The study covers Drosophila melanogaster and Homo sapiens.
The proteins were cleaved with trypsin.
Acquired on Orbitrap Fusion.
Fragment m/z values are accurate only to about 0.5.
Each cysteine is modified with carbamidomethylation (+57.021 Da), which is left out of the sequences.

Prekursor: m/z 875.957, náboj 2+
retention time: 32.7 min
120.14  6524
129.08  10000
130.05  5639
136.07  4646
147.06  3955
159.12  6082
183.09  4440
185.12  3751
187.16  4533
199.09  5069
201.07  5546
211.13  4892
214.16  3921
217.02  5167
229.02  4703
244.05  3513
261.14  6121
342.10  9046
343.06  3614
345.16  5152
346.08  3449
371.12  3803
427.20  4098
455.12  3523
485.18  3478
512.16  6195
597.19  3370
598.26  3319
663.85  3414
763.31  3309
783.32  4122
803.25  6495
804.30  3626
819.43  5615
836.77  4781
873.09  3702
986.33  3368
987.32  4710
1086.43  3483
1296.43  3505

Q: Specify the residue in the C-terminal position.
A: K = lysine.

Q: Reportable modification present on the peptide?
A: No, nothing to report.

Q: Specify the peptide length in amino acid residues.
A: 15 residues in total.

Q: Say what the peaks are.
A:
147.06,y1
261.14,y2
803.25,y7
1296.43,y11
819.43,y14(2+)
211.13,b2
342.10,b3
455.12,b4
512.16,b5
129.08,y1-18
183.09,a2
427.20,a4
136.07,immonium Y
804.30,y7 M+1

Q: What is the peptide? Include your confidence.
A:
#1 IPMLGICYGMQLINK | high

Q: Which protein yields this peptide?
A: GMP synthase (glutamine-hydrolyzing) (bur, Q8WSN4, Drosophila melanogaster), residues 89 to 103 (not unique: other genes encoding it, 1).

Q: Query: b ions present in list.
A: b2, b3, b4 and b5.